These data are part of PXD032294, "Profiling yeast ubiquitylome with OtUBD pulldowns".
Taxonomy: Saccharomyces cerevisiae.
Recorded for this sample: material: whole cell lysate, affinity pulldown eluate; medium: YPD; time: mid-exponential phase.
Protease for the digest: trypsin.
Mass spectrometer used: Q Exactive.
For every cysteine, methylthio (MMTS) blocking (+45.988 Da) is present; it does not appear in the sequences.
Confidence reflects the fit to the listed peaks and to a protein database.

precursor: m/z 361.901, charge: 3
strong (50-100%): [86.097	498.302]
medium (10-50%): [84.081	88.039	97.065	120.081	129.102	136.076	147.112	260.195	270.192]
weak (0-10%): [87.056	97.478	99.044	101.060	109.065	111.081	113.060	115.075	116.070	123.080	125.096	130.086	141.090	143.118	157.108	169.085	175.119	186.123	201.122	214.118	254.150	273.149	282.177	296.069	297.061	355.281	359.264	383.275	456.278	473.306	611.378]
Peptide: RLLDINVLK (99%)
Intensity explained: 71%
Bonds covered: 7 of 8
Organism: Saccharomyces cerevisiae
Order taken from the database: R1-L2
Fragment ions:
ion	m/z
immonium K-NH3	84.081
immonium L/I	86.097
immonium N	87.056
immonium D	88.039
y1-H2O	129.102
y1-NH3	130.086
y1	147.112
int. NV-CO	186.123
int. NV	214.118
y2	260.195
b2	270.192
a3	355.281
y3	359.264
b3	383.275
y4-NH3	456.278
y4	473.306
b4	498.302